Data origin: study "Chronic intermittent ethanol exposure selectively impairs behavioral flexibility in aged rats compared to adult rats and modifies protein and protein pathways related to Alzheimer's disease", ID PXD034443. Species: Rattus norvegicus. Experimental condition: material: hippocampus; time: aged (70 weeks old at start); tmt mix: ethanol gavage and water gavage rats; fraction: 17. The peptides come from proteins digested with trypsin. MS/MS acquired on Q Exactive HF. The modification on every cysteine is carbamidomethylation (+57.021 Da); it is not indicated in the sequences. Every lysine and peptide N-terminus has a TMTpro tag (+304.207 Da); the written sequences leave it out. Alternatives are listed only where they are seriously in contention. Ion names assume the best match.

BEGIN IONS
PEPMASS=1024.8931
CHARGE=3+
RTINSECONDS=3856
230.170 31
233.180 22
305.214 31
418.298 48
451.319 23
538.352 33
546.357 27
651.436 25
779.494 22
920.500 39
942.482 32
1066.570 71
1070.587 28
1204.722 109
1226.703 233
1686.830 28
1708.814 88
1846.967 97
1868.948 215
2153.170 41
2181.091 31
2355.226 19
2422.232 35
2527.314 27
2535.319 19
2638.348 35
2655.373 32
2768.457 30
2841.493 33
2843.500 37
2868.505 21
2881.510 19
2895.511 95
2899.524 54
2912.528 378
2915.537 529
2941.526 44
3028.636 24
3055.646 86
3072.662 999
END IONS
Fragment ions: 305.214 = tag ion | 418.298 = b1 | 451.319 = y1 | 538.352 = y2 | 546.357 = b2 | 651.436 = y3 | 779.494 = y4 | 920.500 = b6 | 1204.722 = y8 | 1868.948 = b11 | 2153.170 = y13 | 2181.091 = b14 | 2355.226 = y15 | 2422.232 = b16 | 2527.314 = y17 | 2535.319 = b17 | 2638.348 = y18-NH3 | 2655.373 = y18 | 3072.662 = prec
Assignment: LQTASDESYKDPTNIQLSK and a sodium ion in place of a proton (+21.982 Da), position not fixed by the fragments
Reliability: 90%
Species: Rattus norvegicus; Neutral mass: 3071.657 Da